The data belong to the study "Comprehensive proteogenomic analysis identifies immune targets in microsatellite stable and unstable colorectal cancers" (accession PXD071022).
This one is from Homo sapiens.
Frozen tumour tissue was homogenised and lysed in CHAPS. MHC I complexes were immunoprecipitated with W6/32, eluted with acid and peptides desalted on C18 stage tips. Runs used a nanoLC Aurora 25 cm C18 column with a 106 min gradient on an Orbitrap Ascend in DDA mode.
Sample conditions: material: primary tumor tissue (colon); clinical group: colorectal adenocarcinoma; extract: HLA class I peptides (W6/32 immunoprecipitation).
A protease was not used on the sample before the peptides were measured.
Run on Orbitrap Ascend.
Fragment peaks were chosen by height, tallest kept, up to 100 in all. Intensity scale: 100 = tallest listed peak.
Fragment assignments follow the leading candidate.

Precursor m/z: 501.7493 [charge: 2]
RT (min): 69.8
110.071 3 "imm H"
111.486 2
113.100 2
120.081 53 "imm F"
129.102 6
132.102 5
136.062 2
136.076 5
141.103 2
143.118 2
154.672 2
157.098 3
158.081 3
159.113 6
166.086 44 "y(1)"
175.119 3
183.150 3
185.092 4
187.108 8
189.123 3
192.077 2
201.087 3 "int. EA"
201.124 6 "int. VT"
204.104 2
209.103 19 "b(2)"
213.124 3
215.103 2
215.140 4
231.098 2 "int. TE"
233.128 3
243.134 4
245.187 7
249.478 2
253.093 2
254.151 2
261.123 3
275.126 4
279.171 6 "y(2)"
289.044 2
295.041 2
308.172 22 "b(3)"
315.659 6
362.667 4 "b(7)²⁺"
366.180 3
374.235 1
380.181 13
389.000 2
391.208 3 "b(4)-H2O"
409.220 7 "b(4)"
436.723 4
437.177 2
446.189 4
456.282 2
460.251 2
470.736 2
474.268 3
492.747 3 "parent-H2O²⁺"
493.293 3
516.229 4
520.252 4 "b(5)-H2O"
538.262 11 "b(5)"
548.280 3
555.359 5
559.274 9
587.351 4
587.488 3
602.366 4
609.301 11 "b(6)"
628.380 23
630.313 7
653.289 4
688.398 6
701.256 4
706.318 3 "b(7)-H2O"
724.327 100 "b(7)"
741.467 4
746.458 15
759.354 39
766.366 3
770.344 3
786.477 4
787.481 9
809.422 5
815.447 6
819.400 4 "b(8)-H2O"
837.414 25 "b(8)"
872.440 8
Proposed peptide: AHVTEADLF, probability 0.99
Modified residues: none; Molecular formula: C45H67N11O15; Calculated mass: 1001.4818 Da; Mass error: +2.2 ppm; Matched intensity: 51%; Bond coverage: 7 of 8; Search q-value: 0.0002; Protein's organism: Homo sapiens; Residues the ladder does not order: A1-H2